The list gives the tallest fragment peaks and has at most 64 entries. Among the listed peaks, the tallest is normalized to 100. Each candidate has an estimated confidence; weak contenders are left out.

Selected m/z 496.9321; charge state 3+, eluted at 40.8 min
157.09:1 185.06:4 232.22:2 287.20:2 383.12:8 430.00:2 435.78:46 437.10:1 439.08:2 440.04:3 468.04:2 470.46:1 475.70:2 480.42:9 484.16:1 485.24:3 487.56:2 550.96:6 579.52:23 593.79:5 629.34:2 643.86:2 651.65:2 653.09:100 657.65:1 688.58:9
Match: LAFGDNSPVIKDGR (prob. 0.99)
Modified residues: none | Calculated monoisotopic mass: 1487.7732 Da | Explained intensity: 78% | Neutral mass: 1487.774 Da | Residues whose order the peaks leave open: D5-R14
Assigned peaks: 185.06 is b_2, 435.78 is y_12+++, 550.96 is y_10++, 579.52 is y_11++, 653.09 is y_12++, 688.58 is y_13++

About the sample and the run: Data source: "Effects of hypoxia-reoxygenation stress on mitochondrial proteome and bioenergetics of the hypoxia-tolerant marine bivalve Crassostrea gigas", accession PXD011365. Material from Magallana gigas was analysed. The peptides result from digestion with trypsin. Frag. method: CID. Fragment tolerance: 0.5 m/z.